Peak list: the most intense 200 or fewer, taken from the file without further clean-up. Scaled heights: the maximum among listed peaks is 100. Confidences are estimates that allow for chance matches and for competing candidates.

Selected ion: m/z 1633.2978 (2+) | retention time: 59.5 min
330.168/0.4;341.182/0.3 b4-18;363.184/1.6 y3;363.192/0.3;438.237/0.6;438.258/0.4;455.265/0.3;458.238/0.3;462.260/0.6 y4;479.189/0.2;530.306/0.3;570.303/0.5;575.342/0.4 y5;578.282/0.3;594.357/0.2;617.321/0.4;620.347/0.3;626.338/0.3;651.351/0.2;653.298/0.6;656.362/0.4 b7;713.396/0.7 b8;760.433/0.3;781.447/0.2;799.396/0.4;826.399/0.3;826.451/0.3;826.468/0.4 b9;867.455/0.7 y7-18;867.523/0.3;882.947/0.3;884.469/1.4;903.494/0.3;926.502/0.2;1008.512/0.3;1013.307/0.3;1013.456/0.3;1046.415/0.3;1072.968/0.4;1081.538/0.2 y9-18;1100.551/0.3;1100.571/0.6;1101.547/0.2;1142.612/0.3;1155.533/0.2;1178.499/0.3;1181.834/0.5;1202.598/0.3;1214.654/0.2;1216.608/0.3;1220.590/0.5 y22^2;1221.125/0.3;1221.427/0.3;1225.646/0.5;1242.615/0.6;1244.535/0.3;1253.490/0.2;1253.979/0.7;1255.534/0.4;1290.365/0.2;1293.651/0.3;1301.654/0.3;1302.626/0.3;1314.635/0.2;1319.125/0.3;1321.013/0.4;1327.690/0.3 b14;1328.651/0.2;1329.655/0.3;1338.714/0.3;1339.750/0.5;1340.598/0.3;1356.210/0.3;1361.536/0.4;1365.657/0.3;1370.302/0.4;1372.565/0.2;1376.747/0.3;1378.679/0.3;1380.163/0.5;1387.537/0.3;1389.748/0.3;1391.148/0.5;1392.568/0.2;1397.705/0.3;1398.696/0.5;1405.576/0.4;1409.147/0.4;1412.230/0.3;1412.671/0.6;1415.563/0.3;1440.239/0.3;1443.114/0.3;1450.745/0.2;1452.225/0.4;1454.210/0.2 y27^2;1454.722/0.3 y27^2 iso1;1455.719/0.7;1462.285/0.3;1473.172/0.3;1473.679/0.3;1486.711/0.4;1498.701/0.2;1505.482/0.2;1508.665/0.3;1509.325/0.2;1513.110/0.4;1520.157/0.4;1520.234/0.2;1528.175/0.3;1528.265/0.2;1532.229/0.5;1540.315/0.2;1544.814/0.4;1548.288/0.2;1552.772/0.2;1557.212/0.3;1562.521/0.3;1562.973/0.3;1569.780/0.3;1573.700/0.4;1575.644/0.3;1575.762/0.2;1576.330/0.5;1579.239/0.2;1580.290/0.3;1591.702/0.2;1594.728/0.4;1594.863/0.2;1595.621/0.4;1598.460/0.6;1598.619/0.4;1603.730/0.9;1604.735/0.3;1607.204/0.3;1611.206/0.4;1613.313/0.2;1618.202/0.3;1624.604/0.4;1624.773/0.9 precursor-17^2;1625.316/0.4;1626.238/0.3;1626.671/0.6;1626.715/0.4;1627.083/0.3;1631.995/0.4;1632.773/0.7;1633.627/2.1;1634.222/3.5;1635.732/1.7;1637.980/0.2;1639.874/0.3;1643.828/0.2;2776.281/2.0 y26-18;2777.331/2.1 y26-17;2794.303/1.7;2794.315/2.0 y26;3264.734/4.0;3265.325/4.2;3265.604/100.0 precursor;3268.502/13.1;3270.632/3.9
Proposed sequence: GTVTLPSGLTVDADSPQEPVSDDVYFIVTDK
Match probability: 60%
Runners-up: none in contention
Neutral mass: 3264.581 Da

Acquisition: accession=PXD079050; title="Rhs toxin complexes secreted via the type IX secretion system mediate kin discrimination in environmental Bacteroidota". Taxonomy: Chryseobacterium nematophagum. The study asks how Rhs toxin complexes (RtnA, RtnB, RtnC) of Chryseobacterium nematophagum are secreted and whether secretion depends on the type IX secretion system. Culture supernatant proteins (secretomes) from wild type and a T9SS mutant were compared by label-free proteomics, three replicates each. Proteolytic enzyme: trypsin. The mass spectrometer was timsTOF HT.